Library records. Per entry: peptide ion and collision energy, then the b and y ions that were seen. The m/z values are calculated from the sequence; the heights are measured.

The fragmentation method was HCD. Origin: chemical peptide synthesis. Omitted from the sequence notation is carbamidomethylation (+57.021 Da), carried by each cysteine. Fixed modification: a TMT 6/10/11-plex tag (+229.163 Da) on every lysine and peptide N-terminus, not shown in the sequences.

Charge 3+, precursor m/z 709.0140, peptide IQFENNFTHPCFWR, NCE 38
175.12	190	y1
343.25	210	b1
361.20	40	y2
383.18	90	y5++
451.71	70	y6++
471.31	310	b2
508.27	70	y3
618.38	210	b3
668.30	110	y4
680.85	10	b9++
747.42	240	b4
765.35	999	y5
861.47	180	b5
902.41	180	y6
975.51	230	b6
1003.46	120	y7
1122.58	80	b7
1150.53	20	y8
1223.63	40	b8
1264.57	10	y9

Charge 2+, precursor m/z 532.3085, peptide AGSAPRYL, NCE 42
132.10	50	y1
295.17	140	y2
301.21	140	b1
358.23	80	b2
385.23	410	b6++
445.26	480	b3
451.27	10	y3
466.76	30	b7++
516.30	999	b4
548.32	160	y4
613.35	40	b5
619.36	70	y5
706.39	30	y6
763.41	160	y7

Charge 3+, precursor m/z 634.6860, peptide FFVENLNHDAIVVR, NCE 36
175.12	549	y1
274.19	90	y2
373.26	180	y3
377.24	250	b1
405.24	380	y7++
462.26	100	y8++
486.34	160	y4
518.80	40	y9++
524.31	529	b2
557.38	899	y5
575.82	60	y10++
615.83	90	b8++
623.38	579	b3
640.34	10	y11++
672.40	959	y6
708.86	290	b10++
752.42	789	b4
763.41	20	y13++
765.40	120	b11++
809.46	519	y7
814.94	20	b12++
864.47	110	b13++
866.46	999	b5
923.51	400	y8
979.55	240	b6
1036.59	60	y9
1093.59	280	b7
1150.63	50	y10
1279.68	20	y11

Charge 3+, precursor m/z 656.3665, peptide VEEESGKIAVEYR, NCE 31
175.12	187	y1
329.24	62	b1
338.18	749	y2
458.28	62	b2
587.32	62	b3
609.34	125	b7++
626.37	125	y9++
665.88	62	b8++
690.89	62	y10++
701.40	187	b9++
716.37	62	b4
750.94	187	b10++
755.41	62	y11++
815.46	999	b11++
819.93	125	y12++
896.99	125	b12++

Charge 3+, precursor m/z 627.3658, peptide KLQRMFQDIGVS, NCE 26
106.05	111	y1
205.12	143	y2
262.14	48	y3
294.22	16	b1++
375.22	16	y4
414.79	16	b3++
492.84	16	b4++
631.89	16	b6++
695.92	48	b7++
753.44	444	b8++
809.98	222	b9++
838.49	999	b10++
888.02	111	b11++